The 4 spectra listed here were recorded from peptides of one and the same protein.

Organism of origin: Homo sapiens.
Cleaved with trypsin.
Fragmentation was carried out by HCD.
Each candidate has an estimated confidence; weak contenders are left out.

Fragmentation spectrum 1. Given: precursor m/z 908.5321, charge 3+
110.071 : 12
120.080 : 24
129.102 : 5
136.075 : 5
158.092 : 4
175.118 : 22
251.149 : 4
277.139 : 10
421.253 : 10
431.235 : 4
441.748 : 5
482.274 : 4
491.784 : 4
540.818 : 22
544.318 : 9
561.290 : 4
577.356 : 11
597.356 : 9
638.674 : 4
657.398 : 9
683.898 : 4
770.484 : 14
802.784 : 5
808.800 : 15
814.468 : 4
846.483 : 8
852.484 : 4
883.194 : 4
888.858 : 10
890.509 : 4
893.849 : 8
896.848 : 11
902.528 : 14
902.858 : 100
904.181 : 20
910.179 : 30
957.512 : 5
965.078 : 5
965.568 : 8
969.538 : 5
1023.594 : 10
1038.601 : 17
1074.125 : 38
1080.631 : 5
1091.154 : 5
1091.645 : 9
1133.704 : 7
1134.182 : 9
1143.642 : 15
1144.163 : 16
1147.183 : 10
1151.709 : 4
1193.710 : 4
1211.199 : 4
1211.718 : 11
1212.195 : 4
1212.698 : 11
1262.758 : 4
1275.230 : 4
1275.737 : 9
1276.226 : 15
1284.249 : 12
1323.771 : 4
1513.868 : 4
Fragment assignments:
110.07 imm. H
120.08 imm. F
158.09 y1-NH3+
175.12 y1+
251.15 int LH
421.25 b4+
431.24 y3+
441.75 b8++
482.27 b9-H2O++
540.82 b10++
544.32 y4+
577.36 b5+
597.36 b11++
657.40 y5+
683.90 y11-NH3++
770.48 y6+
890.51 b16-H2O++
902.53 prec-H2O+++
902.86 prec-NH3+++
965.08 y16++
1023.59 y8-NH3+
1038.60 y17++
1074.13 y18++
1080.63 b10+
1143.64 y19-NH3++
1147.18 b20++
1151.71 y9-NH3+
1193.71 b11+
1211.20 b21++
1212.20 y20-NH3++
1212.70 y20-NH3++ iso1
1275.23 b22++
1275.74 b22++ iso1
1323.77 b12-NH3+
1513.87 y12-NH3+
ID: GLLHRAFSVVLFNTKNRILIQQR (prob. 99%)

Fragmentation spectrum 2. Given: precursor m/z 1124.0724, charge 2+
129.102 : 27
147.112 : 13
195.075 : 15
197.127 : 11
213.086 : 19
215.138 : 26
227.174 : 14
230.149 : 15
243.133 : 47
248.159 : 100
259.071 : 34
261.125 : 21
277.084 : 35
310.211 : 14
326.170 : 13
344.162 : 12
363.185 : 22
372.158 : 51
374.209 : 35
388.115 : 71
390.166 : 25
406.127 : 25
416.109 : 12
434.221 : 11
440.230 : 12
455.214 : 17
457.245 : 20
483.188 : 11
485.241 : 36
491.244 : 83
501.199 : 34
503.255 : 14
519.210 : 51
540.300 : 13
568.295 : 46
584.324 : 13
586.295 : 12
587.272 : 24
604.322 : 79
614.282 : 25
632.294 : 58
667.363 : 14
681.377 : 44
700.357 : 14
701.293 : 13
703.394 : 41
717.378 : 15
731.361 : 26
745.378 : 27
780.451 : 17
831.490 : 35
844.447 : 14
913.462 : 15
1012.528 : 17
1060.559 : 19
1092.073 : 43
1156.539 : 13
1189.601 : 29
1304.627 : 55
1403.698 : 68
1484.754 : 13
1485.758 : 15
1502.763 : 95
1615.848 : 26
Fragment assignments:
129.10 y1-H2O+
147.11 y1+
215.14 a2+
227.17 int LI
230.15 y2-H2O+
243.13 b2+
248.16 y2+
261.13 int M[Oxidation]L
277.08 int EM[Oxidation]
363.19 y3+
372.16 int EM[Oxidation]L-H2O
374.21 int M[Oxidation]LI
388.12 int EEM[Oxidation]-H2O
390.17 int EM[Oxidation]L
406.13 int EEM[Oxidation]
434.22 y4+
455.21 b4-CH4SO+
491.24 y5+
501.20 b4-H2O+
503.26 int EM[Oxidation]LI
519.21 b4+
568.30 b5-CH4SO+
586.30 y11-H2O++
604.32 y6+
614.28 b5-H2O+
632.29 b5+
681.38 b6-CH4SO+
703.39 y7+
717.38 a6+
745.38 b6+
780.45 b7-CH4SO+
831.49 y8+
844.45 b7+
1060.56 y10+
1092.07 prec-CH4SO++
1189.60 y11+
1304.63 y12+
1403.70 y13+
1484.75 y14-H2O+
1485.76 y14-H2O+ iso1
1502.76 y14+
1615.85 y15+
ID: LEEM[Oxidation]LIVVDENDKVIGADTK (prob. 98%)

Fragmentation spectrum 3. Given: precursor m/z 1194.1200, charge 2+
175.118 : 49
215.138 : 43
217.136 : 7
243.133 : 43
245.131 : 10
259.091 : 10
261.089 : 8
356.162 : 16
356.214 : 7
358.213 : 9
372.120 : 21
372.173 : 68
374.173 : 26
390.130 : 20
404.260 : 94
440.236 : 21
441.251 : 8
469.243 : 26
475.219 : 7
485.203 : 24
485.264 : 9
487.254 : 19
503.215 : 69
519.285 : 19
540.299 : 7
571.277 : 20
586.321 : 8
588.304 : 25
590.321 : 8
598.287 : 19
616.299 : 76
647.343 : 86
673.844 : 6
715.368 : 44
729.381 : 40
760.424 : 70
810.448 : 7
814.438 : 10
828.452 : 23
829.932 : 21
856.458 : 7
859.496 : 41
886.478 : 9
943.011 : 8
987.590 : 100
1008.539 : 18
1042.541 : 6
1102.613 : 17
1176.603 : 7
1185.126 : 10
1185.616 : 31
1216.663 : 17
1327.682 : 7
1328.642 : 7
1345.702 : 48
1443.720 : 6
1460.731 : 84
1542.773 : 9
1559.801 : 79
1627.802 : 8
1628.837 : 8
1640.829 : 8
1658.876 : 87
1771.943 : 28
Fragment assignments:
175.12 y1+
215.14 a2+
217.14 int ML-CO
243.13 b2+
245.13 int ML
259.09 int EE
261.09 int EM
356.16 int EML-H2O
358.21 int MLI
372.12 int EEM-H2O
372.17 b3+
374.17 int EML
390.13 int EEM
404.26 y3+
475.22 a4+
485.20 b4-H2O+
487.25 int EMLI
503.22 b4+
519.29 y4+
588.30 a5+
590.32 y5+
598.29 b5-H2O+
616.30 b5+
647.34 y6+
729.38 b6+
760.42 y7+
810.45 b7-H2O+
828.45 b7+
829.93 y15++
859.50 y8+
886.48 y16++
943.01 y17++
987.59 y9+
1008.54 y18++
1042.54 b9+
1102.61 y10+
1185.13 prec-H2O++
1185.62 prec-NH3++
1216.66 y11+
1327.68 y12-H2O+
1345.70 y12+
1460.73 y13+
1542.77 y14-NH3+
1559.80 y14+
1627.80 b14+
1658.88 y15+
1771.94 y16+
ID: LEEMLIVVDENDKVIGADTKR (prob. 99%)

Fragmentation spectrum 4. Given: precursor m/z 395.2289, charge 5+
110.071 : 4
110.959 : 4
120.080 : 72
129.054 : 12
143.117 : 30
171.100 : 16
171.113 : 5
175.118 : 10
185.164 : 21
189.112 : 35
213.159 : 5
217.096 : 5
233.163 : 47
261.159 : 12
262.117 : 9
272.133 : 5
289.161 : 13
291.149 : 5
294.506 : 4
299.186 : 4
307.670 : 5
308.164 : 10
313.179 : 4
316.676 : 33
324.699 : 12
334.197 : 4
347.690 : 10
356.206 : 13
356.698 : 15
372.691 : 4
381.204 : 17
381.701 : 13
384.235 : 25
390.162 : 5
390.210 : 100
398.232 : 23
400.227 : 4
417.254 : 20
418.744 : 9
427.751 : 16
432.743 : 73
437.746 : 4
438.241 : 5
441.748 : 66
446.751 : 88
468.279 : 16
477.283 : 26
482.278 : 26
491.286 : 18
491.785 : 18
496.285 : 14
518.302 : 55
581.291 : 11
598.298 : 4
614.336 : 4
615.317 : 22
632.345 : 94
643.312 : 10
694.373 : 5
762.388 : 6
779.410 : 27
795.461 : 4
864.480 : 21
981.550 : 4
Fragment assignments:
110.07 imm. H
120.08 imm. F
143.12 a2+
171.11 b2+
175.12 y1+
185.16 int VL-CO
213.16 int VL
233.16 int LF-CO
261.16 int LF
262.12 int FN
272.13 y2-NH3+
289.16 y2+
307.67 y5-H2O++
308.16 y5-NH3++
316.68 y5++
324.70 b6++
381.20 y6-H2O++
381.70 y6-NH3++
390.21 y6++
398.23 b7++
400.23 y3-NH3+
417.25 y3+
432.74 b8-H2O++
437.75 y7-H2O++
438.24 y7-NH3++
441.75 b8++
446.75 y7++
482.28 b9-H2O++
491.29 b9++
491.79 b9++ iso1
496.29 y8++
518.30 y4+
614.34 y5-H2O+
615.32 y5-NH3+
632.35 y5+
762.39 y6-NH3+
779.41 y6+
795.46 b7+
864.48 b8-H2O+
981.55 b9+
ID: GLLHRAFSVVLFNTKNR (prob. 99%)

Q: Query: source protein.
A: Isopentenyl-diphosphate delta-isomerase 2 (IDI2, Q9BXS1).

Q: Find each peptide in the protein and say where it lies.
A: LEEMLIVVDENDKVIGADTK (17-36), LEEMLIVVDENDKVIGADTKR (17-37), GLLHRAFSVVLFNTKNR (48-64), GLLHRAFSVVLFNTKNRILIQQR (48-70).

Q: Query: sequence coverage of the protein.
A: Covered: 44 of 227 residues = 19%.